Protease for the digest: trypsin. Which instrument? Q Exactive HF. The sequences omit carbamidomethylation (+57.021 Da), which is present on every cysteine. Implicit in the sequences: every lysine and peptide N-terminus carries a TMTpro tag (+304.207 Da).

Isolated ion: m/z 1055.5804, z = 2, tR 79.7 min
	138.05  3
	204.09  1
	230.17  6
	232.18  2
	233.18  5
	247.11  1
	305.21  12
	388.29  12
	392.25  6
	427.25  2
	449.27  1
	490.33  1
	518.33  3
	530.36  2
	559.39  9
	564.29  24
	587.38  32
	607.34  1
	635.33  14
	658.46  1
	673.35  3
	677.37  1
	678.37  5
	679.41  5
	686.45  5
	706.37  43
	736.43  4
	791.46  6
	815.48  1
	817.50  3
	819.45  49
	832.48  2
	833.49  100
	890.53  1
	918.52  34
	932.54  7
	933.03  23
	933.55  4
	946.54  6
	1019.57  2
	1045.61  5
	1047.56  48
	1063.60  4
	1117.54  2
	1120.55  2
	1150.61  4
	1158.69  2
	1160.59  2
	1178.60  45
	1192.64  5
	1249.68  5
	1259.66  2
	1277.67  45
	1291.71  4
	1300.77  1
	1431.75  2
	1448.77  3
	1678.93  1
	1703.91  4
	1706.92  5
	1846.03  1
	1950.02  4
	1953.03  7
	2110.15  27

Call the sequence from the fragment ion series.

Precursor neutral mass is 2109.146 Da (m/z 1055.5804, charge state 2+).

y series, read from the C-terminus, beginning at water plus a proton (19.018):
y2 247.11: +228.09 = possibly D + L/I, or E + V, or M + P, or N + N (order not shown)
y3 679.41: +432.30 = K(+304.21)
y4 736.43: +57.02 = G
y5 833.49: +97.06 = P
y7 1063.60: +230.11 = possibly E + T, or M + V (order not shown)
y8 1192.64: +129.04 = E
y9 1291.71: +99.07 = V
From the last y ion to the whole peptide (MH+): 818.44 = a gap, not read here

b series from the N-terminal end, starting value H+ (1.007):
b1 392.25: +391.24 = S with the terminal +304.21
b2 449.27: +57.02 = G
b3 564.29: +115.02 = D
b4 635.33: +71.04 = A
b5 706.37: +71.04 = A
b6 819.45: +113.08 = L/I
b7 918.52: +99.07 = V
b8 1047.56: +129.04 = E
b9 1178.60: +131.04 = M
b10 1277.67: +99.07 = V
b12 1431.75: +154.08 = possibly G + P (order not shown)
Between the last b ion and the whole peptide (MH+ - H2O): 660.39 = a gap, not read here

Result: SGDAALVEMVPGK[228.09], incomplete where a mass is shown. Each L may be isoleucine.

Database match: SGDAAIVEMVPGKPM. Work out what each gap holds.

The gap of 228.09 is PM, calculated 228.093.
Total: 2109.146 Da calculated, 2109.146 Da from the precursor.

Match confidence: near certain, 99%
Assigned peaks: 247.11 = y2; 305.21 = intact tag; 392.25 = b1; 449.27 = b2; 490.33 = internal GK; 530.36 = internal KP; 564.29 = b3; 587.38 = internal PGK; 607.34 = a4; 635.33 = b4; 678.37 = a5; 679.41 = y3; 686.45 = internal VPGK; 706.37 = b5; 736.43 = y4; 791.46 = a6; 819.45 = b6; 833.49 = y5; 890.53 = a7; 918.52 = b7; 932.54 = b13++; 1019.57 = a8; 1047.56 = b8; 1063.60 = y7; 1150.61 = a9; 1160.59 = b9-H2O; 1178.60 = b9; 1192.64 = y8; 1249.68 = a10; 1259.66 = b10-H2O; 1277.67 = b10; 1291.71 = y9; 1431.75 = b12; 1846.03 = b13-H2O; 2110.15 = precursor